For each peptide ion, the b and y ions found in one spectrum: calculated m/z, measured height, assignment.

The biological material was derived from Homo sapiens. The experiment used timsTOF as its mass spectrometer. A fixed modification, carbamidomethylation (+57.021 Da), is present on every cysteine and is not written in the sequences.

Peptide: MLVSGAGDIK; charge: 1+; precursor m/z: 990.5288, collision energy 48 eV
260.1969 / 999 <y2>; 432.2453 / 789 <y4>; 503.2824 / 382 <y5>; 560.3038 / 382 <y6>; 647.3359 / 419 <y7>; 731.3392 / 259 <b8>; 746.4043 / 592 <y8>

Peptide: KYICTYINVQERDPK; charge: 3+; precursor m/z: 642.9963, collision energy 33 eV
244.1656 / 688 <y2>; 386.7010 / 999 <y6++>; 405.2496 / 422 <b3>; 565.2803 / 234 <b4>; 642.3263 / 661 <b10++>; 644.3362 / 234 <y5>; 666.3279 / 590 <b5>; 681.8542 / 623 <y11++>
761.8696 / 383 <y12++>; 772.3948 / 448 <y6>; 818.4116 / 71 <y13++>; 829.3913 / 311 <b6>; 842.4116 / 811 <b13++>; 871.4632 / 156 <y7>; 899.9432 / 324 <y14++>; 942.4753 / 169 <b7>
985.5062 / 668 <y8>; 1056.5183 / 58 <b8>; 1362.7012 / 279 <y11>

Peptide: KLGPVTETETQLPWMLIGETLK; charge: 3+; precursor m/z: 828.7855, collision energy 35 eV
478.2584 / 632 <b9++>; 528.7822 / 624 <b10++>; 547.3086 / 610 <y5>; 592.8115 / 426 <b11++>; 594.3283 / 595 <y10++>; 650.8703 / 691 <y11++>; 660.3926 / 360 <y6>; 773.4767 / 287 <y7>
826.4669 / 353 <b8>; 904.5172 / 588 <y8>; 955.5095 / 73 <b9>; 1056.5571 / 162 <b10>; 1090.5966 / 999 <y9>; 1169.6218 / 169 <b21++>; 1184.6157 / 411 <b11>; 1187.6493 / 397 <y10>
1297.6998 / 176 <b12>; 1300.7334 / 198 <y11>

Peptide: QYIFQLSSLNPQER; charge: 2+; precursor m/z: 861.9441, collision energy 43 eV
405.2133 / 999 <b3>; 529.2729 / 435 <y4>; 552.2817 / 915 <b4>; 643.3158 / 351 <y5>; 680.3402 / 549 <b5>; 843.4319 / 168 <y7>; 930.4639 / 275 <y8>; 1043.5480 / 374 <y9>
1171.6066 / 435 <y10>; 1431.7590 / 168 <y12>

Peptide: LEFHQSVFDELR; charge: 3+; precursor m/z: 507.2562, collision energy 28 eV
288.2030 / 565 <y2>; 417.2456 / 480 <y3>; 421.2138 / 131 <b7++>; 527.2612 / 414 <b4>; 532.2725 / 953 <y4>; 565.7831 / 532 <y9++>; 639.3173 / 999 <y10++>; 655.3198 / 151 <b5>
679.3409 / 855 <y5>; 703.8386 / 289 <y11++>; 742.3519 / 579 <b6>; 841.4203 / 565 <b7>; 865.4414 / 526 <y7>; 993.5000 / 368 <y8>

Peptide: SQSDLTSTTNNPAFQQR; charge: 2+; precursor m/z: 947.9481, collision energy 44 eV
418.1569 / 809 <b4>; 431.2361 / 628 <y3>; 531.2409 / 714 <b5>; 578.3045 / 390 <y4>; 632.2886 / 695 <b6>; 746.3944 / 476 <y6>; 860.4373 / 999 <y7>; 921.4160 / 124 <b9>
974.4802 / 333 <y8>; 1075.5280 / 856 <y9>; 1149.5018 / 86 <b11>; 1176.5756 / 285 <y10>; 1364.6553 / 523 <y12>

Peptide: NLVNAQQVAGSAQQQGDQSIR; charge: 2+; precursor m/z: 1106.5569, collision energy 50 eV
327.2027 / 422 <b3>; 375.2350 / 530 <y3>; 441.2456 / 141 <b4>; 503.2936 / 825 <y4>; 512.2827 / 67 <b5>; 618.3206 / 161 <y5>; 640.3413 / 235 <b6>; 675.3420 / 221 <y6>
768.3999 / 483 <b7>; 803.4006 / 409 <y7>; 867.4683 / 952 <b8>; 931.4592 / 429 <y8>; 938.5054 / 235 <b9>; 995.5269 / 490 <b10>; 1059.5178 / 510 <y9>; 1130.5549 / 228 <y10>
1217.5869 / 999 <y11>; 1274.6084 / 248 <y12>; 1345.6455 / 60 <y13>; 1444.7139 / 121 <y14>

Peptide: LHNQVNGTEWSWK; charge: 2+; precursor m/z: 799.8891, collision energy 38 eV
251.1503 / 692 <b2>; 333.1921 / 524 <y2>; 365.1932 / 440 <b3>; 420.2242 / 999 <y3>; 493.2518 / 803 <b4>; 592.3202 / 734 <b5>; 606.3035 / 440 <y4>; 735.3461 / 719 <y5>
893.4152 / 147 <y7>; 993.4749 / 503 <b9>

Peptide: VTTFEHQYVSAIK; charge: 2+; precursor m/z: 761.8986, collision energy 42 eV
260.1969 / 752 <y2>; 418.2660 / 669 <y4>; 517.3344 / 486 <y5>; 578.2820 / 806 <b5>; 680.3978 / 999 <y6>; 715.3409 / 266 <b6>; 808.4564 / 275 <y7>; 843.3995 / 742 <b7>
945.5153 / 458 <y8>; 1006.4629 / 257 <b8>; 1105.5312 / 211 <b9>; 1221.6262 / 174 <y10>; 1263.6005 / 440 <b11>